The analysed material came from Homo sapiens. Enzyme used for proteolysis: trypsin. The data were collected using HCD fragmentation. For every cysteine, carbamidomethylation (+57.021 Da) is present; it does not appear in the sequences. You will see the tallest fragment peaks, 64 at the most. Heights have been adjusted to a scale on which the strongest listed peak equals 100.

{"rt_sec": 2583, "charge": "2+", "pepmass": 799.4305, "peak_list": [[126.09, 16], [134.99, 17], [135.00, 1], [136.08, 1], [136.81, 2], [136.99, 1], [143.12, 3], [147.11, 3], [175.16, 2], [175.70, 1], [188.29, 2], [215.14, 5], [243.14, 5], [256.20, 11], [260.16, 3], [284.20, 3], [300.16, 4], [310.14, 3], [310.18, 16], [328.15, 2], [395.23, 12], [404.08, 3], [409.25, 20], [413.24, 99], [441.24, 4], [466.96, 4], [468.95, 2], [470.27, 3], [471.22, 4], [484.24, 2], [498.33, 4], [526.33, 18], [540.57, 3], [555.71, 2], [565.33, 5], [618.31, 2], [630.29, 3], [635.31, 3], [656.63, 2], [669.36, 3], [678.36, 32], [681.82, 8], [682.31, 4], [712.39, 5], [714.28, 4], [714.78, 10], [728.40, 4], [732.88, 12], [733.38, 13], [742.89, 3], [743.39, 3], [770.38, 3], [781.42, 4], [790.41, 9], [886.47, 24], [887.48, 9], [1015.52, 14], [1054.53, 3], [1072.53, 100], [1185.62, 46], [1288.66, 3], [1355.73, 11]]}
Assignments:
ion	m/z
y(1)	147.11
y(2)	310.18
y(3)	409.25
y(5)	565.33
y(6)	728.40
y(8)	886.47
y(9)	1015.52
y(10)	1072.53
y(11)	1185.62
y(12)	1355.73
y(12) 2+	678.36
y(13) 2+	742.89
b(2)	243.14
b(3)	413.24
b(4)	526.33
b(6)	712.39
y(10)-H2O	1054.53
y(12)-H2O 2+	669.36
b(3)-H2O	395.23
a(2)	215.14
a(4)	498.33
K[Acetyl]I-CO internal	256.20
K[Acetyl]I internal	284.20
EK[Acetyl] internal	300.16
EK[Acetyl]IG internal	470.27
imm. K(ac)-NH3	126.09
imm. Y	136.08
imm. K(ac)	143.12
y(13) 2+ 13C	743.39
Proposed peptides:
#1 IEK[Acetyl]IGEGTYGVVYK: near certain
Mods: acetylation on K3
Formula: C74H116N16O23
Theoretical neutral mass: 1596.8399 Da
Share of listed intensity explained: 76%
Protein: Cyclin-dependent kinase 1 (CDK1, P06493)
Residues: 7-20